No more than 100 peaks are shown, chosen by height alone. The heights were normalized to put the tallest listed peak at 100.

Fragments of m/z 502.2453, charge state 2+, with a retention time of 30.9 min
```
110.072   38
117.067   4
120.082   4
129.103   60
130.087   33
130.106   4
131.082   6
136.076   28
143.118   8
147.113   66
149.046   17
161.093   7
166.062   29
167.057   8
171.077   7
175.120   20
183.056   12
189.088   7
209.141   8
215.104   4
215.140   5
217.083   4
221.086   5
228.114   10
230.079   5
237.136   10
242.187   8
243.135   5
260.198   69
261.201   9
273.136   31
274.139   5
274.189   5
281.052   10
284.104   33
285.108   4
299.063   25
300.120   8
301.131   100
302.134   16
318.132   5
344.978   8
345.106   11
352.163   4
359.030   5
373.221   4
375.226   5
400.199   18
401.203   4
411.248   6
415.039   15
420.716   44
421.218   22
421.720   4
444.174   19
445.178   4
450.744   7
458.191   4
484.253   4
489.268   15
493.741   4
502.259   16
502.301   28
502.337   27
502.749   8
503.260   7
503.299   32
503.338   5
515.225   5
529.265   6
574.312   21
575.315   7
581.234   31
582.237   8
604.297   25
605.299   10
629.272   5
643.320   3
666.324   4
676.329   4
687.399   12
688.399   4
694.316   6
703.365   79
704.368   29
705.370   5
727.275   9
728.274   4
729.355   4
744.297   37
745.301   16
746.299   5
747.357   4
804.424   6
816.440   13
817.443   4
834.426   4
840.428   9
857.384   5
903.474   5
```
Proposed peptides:
* YHVDNDLK, probability 99%
Precursor error: -1.0 ppm
Bond coverage: 7 of 7
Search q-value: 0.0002
Precursor neutral mass: 1002.476 Da
Stretches of unproven order: none
Labelled peaks:
147.11 y(1)
260.20 y(2)
375.23 y(3)
489.27 y(4)
604.30 y(5)
703.37 y(6)
840.43 y(7)
420.72 y(7)++
301.13 b(2)
400.20 b(3)
515.23 b(4)
629.27 b(5)
744.30 b(6)
857.38 b(7)
129.10 y(1)-H2O
130.09 y(1)-NH3
242.19 y(2)-H2O
727.28 b(6)-NH3
273.14 a(2)
209.14 int HV-CO
215.10 int VD
230.08 int DN
237.14 int HV
345.11 int DND
352.16 int HVD
444.17 int VDND
458.19 int DNDL
110.07 Imm-H
136.08 Imm-Y
130.11 y(1)-H2O M+1
261.20 y(2) M+1
274.14 a(2) M+1
302.13 b(2) M+1
401.20 b(3) M+1
421.22 y(7)++ M+1
421.72 y(7)++ M+2
445.18 int VDND M+1
605.30 y(5) M+1
704.37 y(6) M+1
705.37 y(6) M+2
728.27 b(6)-NH3 M+1
745.30 b(6) M+1
746.30 b(6) M+2

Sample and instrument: The proteins underwent trypsin digestion. Mass spectrometer: Orbitrap Fusion. Fragmentation method: HCD.